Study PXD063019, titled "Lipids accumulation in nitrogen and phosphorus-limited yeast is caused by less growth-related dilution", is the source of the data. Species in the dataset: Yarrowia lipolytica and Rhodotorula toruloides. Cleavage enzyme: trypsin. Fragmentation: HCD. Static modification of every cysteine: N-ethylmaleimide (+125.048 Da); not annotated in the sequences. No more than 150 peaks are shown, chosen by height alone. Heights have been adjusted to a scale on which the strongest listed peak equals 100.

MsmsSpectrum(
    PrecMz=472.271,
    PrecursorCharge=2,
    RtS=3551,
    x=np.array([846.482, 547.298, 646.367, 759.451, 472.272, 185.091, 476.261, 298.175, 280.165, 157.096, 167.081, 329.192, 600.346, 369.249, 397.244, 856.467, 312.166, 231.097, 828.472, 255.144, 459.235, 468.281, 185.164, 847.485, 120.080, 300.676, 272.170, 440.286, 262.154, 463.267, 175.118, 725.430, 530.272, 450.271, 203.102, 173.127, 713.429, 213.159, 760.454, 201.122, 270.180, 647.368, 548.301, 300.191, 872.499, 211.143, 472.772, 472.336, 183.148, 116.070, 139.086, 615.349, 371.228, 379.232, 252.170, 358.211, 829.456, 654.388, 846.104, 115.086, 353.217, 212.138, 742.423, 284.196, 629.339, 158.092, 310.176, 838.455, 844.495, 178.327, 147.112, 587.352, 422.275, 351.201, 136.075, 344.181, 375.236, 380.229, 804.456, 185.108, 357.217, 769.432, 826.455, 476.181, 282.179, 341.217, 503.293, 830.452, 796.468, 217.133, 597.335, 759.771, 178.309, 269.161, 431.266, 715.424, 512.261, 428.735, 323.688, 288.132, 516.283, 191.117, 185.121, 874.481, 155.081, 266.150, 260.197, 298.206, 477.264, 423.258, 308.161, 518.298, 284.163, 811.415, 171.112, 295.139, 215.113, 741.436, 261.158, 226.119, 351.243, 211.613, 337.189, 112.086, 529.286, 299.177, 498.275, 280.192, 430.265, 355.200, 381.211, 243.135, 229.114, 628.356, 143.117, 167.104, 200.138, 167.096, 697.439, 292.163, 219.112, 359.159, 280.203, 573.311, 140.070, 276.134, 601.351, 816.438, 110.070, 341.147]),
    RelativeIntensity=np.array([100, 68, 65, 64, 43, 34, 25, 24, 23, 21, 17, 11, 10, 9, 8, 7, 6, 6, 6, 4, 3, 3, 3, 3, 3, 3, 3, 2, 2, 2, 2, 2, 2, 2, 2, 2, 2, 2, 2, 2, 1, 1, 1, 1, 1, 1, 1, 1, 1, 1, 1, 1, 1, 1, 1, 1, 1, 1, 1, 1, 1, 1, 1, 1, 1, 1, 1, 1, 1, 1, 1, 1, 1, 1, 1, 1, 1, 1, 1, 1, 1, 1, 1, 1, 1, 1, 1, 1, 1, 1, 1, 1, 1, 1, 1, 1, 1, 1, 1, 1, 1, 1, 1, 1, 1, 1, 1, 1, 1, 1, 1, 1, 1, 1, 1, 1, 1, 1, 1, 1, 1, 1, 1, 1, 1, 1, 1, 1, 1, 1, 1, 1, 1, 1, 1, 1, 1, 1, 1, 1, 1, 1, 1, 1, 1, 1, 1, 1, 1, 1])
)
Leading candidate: PSLVAFGPR, probability 0.99
PTMs: none
Elemental formula: C44H70N12O11
Theoretical neutral mass: 942.5287 Da
Cleavages seen: 8 of 8
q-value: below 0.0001
Fragment annotation: 175.118 y1, 272.170 y2, 329.192 y3, 476.261 y4, 547.298 y5, 646.367 y6, 323.688 y6 2+, 759.451 y7, 380.229 y7 2+, 846.482 y8, 185.091 b2, 298.175 b3, 397.244 b4, 468.281 b5, 615.349 b6, 158.092 y1-NH3, 255.144 y2-NH3, 312.166 y3-NH3, 459.235 y4-NH3, 530.272 y5-NH3, 629.339 y6-NH3, 742.423 y7-NH3, 828.472 y8-H2O, 829.456 y8-NH3, 167.081 b2-H2O, 280.165 b3-H2O, 379.232 b4-H2O, 450.271 b5-H2O, 597.335 b6-H2O, 157.096 a2, 270.180 a3, 369.249 a4, 440.286 a5, 587.352 a6, 463.267 parent-H2O 2+, 472.272 parent 2+, 143.117 internal VA-CO, 155.081 internal GP, 171.112 internal VA, 173.127 internal SL-CO, 185.164 internal LV-CO, 191.117 internal AF-CO, 201.122 internal SL, 213.159 internal LV, 219.112 internal AF, 276.134 internal AFG, 282.179 internal SLV-H2O, 284.196 internal LVA, 300.191 internal SLV, 371.228 internal SLVA, 431.266 internal LVAF, 112.086 imm(R-NH3), 120.080 imm(F), 299.177 b3 M+1, 472.772 parent 2+ M+1, 477.264 y4 M+1, 548.301 y5 M+1, 647.368 y6 M+1, 760.454 y7 M+1, 830.452 y8-NH3 M+1, 847.485 y8 M+1